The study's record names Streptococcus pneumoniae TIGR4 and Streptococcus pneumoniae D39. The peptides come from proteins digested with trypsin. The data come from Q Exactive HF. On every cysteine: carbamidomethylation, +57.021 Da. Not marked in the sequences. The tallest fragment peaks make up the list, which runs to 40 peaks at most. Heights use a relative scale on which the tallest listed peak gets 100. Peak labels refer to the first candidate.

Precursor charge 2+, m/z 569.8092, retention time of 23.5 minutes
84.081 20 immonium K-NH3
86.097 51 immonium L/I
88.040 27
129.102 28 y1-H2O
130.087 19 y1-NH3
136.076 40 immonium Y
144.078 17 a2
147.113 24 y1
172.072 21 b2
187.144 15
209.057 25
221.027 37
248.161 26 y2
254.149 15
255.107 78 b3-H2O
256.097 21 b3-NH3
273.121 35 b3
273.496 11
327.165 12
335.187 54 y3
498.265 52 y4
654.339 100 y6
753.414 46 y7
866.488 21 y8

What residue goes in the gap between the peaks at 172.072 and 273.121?
It works out to 101.049, which fits threonine (T) (residue mass 101.048).

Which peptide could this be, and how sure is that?
NGTLVGVYSTK
Confidence in the match: firm

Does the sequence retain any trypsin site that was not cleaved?
The peptide contains none.

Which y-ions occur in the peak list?
y1, y2, y3, y4, y6, y7 and y8.

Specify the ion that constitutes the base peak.
The peak at m/z 654.339 is y6: the last 6 residues (GVYSTK), charge 1+.

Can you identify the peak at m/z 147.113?
The identity of the m/z 147.113 peak is y1: the last residue (K), charge 1+.